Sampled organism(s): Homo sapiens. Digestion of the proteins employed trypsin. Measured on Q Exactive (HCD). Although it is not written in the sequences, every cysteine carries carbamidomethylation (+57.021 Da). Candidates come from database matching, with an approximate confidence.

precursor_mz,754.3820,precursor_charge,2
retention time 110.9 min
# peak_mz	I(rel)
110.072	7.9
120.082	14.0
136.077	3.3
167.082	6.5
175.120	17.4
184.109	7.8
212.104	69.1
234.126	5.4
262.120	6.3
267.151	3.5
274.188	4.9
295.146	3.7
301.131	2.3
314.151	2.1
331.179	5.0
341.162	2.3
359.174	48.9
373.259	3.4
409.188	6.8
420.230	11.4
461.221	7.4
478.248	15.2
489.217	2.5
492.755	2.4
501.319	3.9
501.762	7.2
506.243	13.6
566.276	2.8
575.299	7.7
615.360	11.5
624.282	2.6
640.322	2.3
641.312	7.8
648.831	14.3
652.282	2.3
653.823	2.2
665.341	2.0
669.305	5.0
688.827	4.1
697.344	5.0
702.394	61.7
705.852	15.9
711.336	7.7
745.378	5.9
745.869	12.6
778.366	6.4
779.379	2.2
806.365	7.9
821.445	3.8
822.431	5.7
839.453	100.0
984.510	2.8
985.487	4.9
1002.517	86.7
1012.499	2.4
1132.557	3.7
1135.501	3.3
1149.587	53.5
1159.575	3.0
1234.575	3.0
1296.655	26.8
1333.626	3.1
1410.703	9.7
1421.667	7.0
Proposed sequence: PNFFYHSNQVVR [high]
PTMs: none
Formula: C70H98N20O18
Precursor mass error: +8.4 ppm
Explained intensity: 92%
Protein's organism: Homo sapiens
Observed mass: 1506.749 Da
Order taken from the database: none
Fragment ions: 110.072 [H immonium]; 120.082 [F immonium]; 136.077 [Y immonium]; 175.120 [y1]; 184.109 [a2]; 212.104 [b2]; 234.126 [int(NF-CO)]; 262.120 [int(NF)]; 267.151 [int(FF-CO)]; 274.188 [y2]; 295.146 [int(FF)]; 301.131 [int(YH)]; 331.179 [a3]; 341.162 [b3-H2O]; 359.174 [b3]; 373.259 [y3]; 409.188 [int(NFF)]; 420.230 [y7²⁺]; 478.248 [a4]; 489.217 [b4-NH3]; 492.755 [y8-H2O²⁺]; 501.319 [y4]; 501.762 [y8²⁺]; 506.243 [b4]; 575.299 [y9²⁺]; 615.360 [y5]; 640.322 [y10-NH3²⁺]; 641.312 [a5]; 648.831 [y10²⁺]; 652.282 [b5-NH3]; 669.305 [b5]; 697.344 [y11-NH3²⁺]; 702.394 [y6]; 705.852 [y11²⁺]; 745.378 [precursor-H2O²⁺]; 745.869 [precursor-NH3²⁺]; 806.365 [b6]; 821.445 [y7-H2O]; 822.431 [y7-NH3]; 839.453 [y7]; 984.510 [y8-H2O]; 985.487 [y8-NH3]; 1002.517 [y8]; 1132.557 [y9-NH3]; 1135.501 [b9]; 1149.587 [y9]; 1234.575 [b10]; 1296.655 [y10]; 1410.703 [y11]